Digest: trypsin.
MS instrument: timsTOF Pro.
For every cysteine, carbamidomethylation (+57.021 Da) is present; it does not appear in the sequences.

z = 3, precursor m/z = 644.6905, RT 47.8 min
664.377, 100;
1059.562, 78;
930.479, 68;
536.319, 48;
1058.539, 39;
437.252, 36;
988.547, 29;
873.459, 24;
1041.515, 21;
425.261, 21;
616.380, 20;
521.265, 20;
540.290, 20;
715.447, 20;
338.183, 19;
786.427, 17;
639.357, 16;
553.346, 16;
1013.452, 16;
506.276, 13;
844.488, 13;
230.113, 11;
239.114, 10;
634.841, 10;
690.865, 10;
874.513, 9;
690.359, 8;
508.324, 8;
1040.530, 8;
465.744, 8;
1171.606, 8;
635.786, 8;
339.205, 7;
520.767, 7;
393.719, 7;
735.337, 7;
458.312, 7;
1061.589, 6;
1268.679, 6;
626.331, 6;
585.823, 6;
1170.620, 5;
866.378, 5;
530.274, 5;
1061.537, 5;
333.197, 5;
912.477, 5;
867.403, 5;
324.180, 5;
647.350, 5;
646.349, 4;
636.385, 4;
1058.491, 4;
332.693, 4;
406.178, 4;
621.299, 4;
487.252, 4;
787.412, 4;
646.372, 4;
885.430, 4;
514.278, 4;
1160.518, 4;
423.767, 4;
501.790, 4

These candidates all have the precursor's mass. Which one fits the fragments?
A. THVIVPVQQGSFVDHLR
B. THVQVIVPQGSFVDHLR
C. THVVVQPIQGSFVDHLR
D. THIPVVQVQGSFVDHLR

It's C: THVVVQPIQGSFVDHLR. Ion types: b and y; matched: 14 for A, 14 for B, 20 for C and 13 for D.

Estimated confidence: confident
Interpreted peaks: b(2) at 239.11, b(6)-17(2+) at 324.18, b(6)(2+) at 332.69, b(3) at 338.18, QPI internal at 339.21, y(6)(2+) at 393.72, y(3) at 425.26, b(4) at 437.25, y(8)(2+) at 465.74, b(9)(2+) at 501.79, a(5) at 508.32, y(9)-18(2+) at 520.77, y(9)-17(2+) at 521.27, b(5) at 536.32, y(4) at 540.29, y(11)-17(2+) at 626.33, y(11)(2+) at 634.84, a(6) at 636.39, y(5) at 639.36, b(6)-18 at 646.37, b(12)(2+) at 647.35, b(6) at 664.38, y(12)-17(2+) at 690.36, y(12)-17(2+) M+1 at 690.87, y(6) at 786.43, y(7) at 873.46, b(8) at 874.51, y(8)-18 at 912.48, y(8) at 930.48, y(9)-18 at 1040.53, y(9)-17 at 1041.52, y(9) at 1058.54, y(11) at 1268.68